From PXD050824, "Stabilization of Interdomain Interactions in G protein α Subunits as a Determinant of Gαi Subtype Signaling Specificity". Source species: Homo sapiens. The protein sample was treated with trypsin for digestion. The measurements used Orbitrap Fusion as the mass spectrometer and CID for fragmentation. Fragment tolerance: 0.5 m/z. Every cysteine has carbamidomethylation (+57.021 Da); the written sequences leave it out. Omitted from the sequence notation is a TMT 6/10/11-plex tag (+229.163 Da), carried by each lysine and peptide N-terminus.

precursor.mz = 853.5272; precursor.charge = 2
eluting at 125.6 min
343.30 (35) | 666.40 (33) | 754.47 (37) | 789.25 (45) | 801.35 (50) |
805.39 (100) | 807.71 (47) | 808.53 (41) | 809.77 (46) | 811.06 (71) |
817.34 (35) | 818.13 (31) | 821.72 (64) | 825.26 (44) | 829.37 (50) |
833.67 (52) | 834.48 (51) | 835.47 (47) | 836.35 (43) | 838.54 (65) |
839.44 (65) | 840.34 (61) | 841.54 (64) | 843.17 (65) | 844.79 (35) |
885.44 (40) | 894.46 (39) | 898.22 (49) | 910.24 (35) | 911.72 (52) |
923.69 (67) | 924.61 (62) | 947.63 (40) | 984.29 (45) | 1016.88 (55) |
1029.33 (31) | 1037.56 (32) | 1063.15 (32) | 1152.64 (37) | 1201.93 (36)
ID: LVINLSSSVSTK
Probability correct: 90%
PTMs: only the fixed ones
Formula: C70[13C]8H138N16[15N]2O23
Error: +0.4 ppm
Explained intensity: 5%
Bonds covered: 2 of 11
Protein: Rapamycin-insensitive companion of mTOR (RICTOR, Q6R327)
Protein positions: 1619-1630
Species: Homo sapiens
Precursor neutral mass: 1705.040 Da
Residues the ladder does not order: V2-N4, L5-K12
Identified fragments: 1037.56 (y8), 343.30 (b1), 844.79 (prec-18^2)